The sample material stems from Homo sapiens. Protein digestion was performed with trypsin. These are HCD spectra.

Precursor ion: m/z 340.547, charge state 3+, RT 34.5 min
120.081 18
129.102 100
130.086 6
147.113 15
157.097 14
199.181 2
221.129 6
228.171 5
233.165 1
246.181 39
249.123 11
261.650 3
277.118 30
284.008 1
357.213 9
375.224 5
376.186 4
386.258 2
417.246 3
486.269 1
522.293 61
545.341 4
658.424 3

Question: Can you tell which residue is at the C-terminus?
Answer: K, that is, lysine.

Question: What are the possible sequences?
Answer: TFLLKAQAK
Certainty: high, 99%
Alternatives: none found

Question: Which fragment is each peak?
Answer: 147.113 = y1; 417.246 = y4; 545.341 = y5; 658.424 = y6; 386.258 = y7^2; 249.123 = b2; 129.102 = y1-18; 130.086 = y1-17; 221.129 = a2; 120.081 = imm F

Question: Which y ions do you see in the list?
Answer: y1, y4, y5, y6 and y7.

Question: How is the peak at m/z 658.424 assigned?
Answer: At m/z 658.424: y6, corresponding to the last 6 residues (LKAQAK), charge 1+.